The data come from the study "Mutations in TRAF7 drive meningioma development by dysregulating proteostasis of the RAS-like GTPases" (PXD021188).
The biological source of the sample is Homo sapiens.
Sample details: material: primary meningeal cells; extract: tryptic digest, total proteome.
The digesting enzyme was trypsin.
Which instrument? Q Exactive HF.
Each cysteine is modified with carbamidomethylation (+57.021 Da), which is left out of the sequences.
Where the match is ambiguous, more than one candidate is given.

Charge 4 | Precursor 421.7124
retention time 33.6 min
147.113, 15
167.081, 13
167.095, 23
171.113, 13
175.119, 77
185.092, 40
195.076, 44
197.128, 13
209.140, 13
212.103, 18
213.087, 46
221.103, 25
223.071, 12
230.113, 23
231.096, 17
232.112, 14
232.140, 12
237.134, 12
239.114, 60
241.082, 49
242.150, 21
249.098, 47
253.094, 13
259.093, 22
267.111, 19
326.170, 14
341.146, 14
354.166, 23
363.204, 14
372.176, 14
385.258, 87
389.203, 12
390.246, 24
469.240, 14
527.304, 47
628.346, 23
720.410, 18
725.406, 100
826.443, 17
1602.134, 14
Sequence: EEIQETQTPTHSRK
Assignment confidence: 99%
Not ruled out: nothing close
Modified residues: none
Elemental formula: C69H114N22O27
Theoretical neutral mass: 1682.8224 Da
Mass error: -1.1 ppm
Share of listed intensity explained: 35%
Bond coverage: 8 of 13
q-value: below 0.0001
Protein match: MKI67 FHA domain-interacting nucleolar phosphoprotein (NIFK, Q9BYG3)
Position in protein: 272-285
Order not fixed by the main ion series: Q4-Q7, S12-R13
Ions assigned: {"y1+": 147.113, "a2+": 231.096, "b2-H2O+": 241.082, "b2+": 259.093, "b3-H2O+": 354.166, "y6++": 363.204, "b3+": 372.176, "y3+": 390.246, "y8-NH3++": 469.240, "y4+": 527.304, "y5+": 628.346, "y6+": 725.406, "y7+": 826.443}